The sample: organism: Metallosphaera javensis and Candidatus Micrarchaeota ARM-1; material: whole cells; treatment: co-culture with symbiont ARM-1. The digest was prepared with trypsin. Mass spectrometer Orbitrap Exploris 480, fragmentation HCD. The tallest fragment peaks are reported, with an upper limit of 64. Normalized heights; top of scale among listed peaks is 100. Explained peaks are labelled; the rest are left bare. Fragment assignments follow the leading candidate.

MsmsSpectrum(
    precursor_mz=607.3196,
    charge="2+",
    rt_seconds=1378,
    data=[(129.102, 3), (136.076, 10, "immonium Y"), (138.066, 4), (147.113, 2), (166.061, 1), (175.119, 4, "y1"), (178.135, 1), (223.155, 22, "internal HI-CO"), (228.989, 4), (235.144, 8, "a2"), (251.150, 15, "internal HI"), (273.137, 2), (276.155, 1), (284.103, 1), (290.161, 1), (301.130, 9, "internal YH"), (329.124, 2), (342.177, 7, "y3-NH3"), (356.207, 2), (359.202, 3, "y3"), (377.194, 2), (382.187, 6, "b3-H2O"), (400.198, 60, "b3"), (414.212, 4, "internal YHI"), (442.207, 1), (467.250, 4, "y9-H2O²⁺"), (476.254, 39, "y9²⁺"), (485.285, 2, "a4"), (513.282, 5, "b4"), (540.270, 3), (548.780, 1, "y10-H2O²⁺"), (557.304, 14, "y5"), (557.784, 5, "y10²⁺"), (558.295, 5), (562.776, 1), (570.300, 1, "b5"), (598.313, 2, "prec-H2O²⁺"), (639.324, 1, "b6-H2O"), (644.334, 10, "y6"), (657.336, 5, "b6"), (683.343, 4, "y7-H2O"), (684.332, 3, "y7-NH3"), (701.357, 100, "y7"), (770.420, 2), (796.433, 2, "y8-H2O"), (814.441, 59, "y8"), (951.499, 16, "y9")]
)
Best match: VYHIGSPTPSR (99%)
Modifications: none; Formula: C54H84N16O16; Precursor error: -0.4 ppm; Bond coverage: 8 of 10; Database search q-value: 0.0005; Precursor neutral mass: 1212.625 Da